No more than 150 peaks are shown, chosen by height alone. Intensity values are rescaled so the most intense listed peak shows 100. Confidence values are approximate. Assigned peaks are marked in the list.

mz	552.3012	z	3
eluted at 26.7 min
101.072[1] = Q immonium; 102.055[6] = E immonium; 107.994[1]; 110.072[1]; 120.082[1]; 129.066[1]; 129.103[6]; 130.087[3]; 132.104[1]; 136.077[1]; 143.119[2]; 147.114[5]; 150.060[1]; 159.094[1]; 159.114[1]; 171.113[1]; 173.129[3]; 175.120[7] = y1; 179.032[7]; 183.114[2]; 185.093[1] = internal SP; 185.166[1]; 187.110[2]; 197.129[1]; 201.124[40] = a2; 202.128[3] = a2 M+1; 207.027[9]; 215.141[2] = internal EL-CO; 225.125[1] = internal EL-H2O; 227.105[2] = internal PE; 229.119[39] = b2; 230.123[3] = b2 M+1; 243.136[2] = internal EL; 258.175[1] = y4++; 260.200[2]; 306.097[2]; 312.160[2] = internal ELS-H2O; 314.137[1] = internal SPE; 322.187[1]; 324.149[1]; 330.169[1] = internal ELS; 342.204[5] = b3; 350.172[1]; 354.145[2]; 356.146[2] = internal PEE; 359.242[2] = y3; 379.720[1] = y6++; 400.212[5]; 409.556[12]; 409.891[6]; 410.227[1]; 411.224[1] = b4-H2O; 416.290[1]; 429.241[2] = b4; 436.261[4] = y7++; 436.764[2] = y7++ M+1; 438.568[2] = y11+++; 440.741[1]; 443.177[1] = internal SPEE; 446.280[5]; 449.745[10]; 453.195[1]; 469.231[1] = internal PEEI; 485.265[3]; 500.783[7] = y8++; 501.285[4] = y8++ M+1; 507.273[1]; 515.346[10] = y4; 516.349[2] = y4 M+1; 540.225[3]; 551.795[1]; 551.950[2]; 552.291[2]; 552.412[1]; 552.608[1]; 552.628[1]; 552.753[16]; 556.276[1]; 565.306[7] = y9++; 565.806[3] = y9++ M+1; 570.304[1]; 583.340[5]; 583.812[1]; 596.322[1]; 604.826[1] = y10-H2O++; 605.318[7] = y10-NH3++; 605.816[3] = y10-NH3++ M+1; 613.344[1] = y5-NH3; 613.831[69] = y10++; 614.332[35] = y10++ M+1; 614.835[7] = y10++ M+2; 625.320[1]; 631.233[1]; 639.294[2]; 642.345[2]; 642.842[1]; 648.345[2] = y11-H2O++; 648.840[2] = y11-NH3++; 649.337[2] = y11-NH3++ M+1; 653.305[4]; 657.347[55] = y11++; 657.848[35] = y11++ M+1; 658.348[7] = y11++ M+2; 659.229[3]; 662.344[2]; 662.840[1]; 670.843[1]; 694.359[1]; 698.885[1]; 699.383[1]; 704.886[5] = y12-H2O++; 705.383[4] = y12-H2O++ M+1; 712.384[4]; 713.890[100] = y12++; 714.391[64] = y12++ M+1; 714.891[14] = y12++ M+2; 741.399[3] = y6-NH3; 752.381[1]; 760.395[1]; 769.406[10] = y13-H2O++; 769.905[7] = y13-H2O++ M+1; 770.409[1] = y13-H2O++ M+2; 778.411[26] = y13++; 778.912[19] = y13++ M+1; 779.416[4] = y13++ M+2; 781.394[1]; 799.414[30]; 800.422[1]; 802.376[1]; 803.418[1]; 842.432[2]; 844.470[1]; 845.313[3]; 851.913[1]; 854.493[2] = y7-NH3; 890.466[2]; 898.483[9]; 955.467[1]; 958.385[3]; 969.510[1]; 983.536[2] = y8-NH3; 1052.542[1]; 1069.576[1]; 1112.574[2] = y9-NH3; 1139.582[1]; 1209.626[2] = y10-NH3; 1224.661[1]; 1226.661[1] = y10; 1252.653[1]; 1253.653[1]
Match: VELSPEEIQDRLAR
Match confidence: 0.99
Could also be: nothing close
Elemental formula: C70H119N21O25
Error: +7.9 ppm
Backbone bonds with an ion: 11 of 13
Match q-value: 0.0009
Protein: Dihydroxy-acid dehydratase (ilvD, A0A1M6E5L9)
Protein positions: 509-522
Termini: one end was not made by the enzyme
Order not shown by the fragments: Q9-D10, L12-A13

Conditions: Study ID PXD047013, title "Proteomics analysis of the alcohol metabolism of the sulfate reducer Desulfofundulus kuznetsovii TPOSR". The analysed material came from Desulfofundulus sp. TPOSR. Experimental condition: strain: TPOSR (DSM 110707); genome: GCF_011393055.1; material: cells; treatment: methanol (20 mM) as electron donor; time: mid-exponential phase. The protease here was trypsin. Measured on Orbitrap Exploris 480 (HCD).